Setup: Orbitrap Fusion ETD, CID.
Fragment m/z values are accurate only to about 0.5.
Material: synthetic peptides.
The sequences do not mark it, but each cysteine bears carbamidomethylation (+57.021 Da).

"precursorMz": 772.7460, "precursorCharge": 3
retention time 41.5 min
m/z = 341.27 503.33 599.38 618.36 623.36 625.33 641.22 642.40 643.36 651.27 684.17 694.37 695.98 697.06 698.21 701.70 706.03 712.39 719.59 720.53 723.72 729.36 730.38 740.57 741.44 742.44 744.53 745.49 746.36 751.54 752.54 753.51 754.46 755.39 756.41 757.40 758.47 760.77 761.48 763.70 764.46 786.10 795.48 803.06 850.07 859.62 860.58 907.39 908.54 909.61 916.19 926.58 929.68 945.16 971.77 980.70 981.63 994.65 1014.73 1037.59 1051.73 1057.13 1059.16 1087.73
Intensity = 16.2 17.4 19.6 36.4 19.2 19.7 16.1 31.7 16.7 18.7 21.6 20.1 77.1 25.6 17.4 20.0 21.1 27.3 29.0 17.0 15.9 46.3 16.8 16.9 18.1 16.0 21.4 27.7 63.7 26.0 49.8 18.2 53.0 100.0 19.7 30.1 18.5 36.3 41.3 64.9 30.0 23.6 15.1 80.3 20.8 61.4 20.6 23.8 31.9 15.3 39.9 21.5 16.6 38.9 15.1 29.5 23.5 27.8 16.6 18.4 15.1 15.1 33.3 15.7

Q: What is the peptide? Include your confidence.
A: AATLEILTLKDCQIQDSQLR 99%

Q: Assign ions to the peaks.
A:
803.06  y13++
695.98  y11++
746.36  y6
859.62  y7 or y14++
752.54  y12++
729.36  b13++
916.19  y15++
618.36  y5
908.54  b9-H2O
980.70  y16++
712.39  b7
786.10  b14++
926.58  b9
850.07  b15++
694.37  b7-H2O
599.38  b6
503.33  y4
1087.73  y18++
909.61  b9-H2O iso1
795.48  b8-H2O

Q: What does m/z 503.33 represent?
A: That's y4 at m/z 503.33, in other words the last 4 residues (SQLR), charge 1+.